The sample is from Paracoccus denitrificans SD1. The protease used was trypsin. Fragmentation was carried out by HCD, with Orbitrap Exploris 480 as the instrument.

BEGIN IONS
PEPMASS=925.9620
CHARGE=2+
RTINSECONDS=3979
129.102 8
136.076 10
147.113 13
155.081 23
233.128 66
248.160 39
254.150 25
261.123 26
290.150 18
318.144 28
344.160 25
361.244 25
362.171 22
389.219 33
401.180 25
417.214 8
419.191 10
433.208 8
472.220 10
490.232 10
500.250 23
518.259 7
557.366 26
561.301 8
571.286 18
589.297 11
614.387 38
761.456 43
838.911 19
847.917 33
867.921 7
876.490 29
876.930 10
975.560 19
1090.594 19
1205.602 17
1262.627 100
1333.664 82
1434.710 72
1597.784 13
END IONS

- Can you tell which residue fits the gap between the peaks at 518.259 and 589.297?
  Gap 71.038: alanine (A), residue mass 71.037.

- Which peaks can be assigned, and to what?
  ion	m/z
y(1) +K	147.11
y(2) +T	248.16
y(3) +I	361.24
y(5) +PV	557.37
y(6) +G	614.39
y(7) +F	761.46
y(8) +D	876.49
y(11) +DDV	1205.60
y(12) +G	1262.63
y(13) +A	1333.66
y(14) +T	1434.71
y(15) +Y	1597.78
y(16)++ +P	847.92
b(3) +VGP	254.15
b(4) +Y	417.21
b(5) +T	518.26
b(6) +A	589.30
y(16)-H2O++	838.91
y(17)-NH3++	867.92
b(5)-H2O	500.25
b(6)-H2O	571.29
a(2)	129.10
a(4)	389.22
a(6)	561.30
internal GP	155.08
internal PY-CO	233.13
internal PY	261.12
internal GPY	318.14
internal PYT-H2O	344.16
internal PYT	362.17
internal GPYT	419.19
internal PYTA	433.21
internal PYTAG	490.23
imm. Y	136.08

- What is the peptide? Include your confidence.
  VGPYTAGDDVDFGPVITK
Confidence: 99%

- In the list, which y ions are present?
  y1, y2, y3, y5, y6, y7, y8, y11, y12, y13, y14, y15 and y16.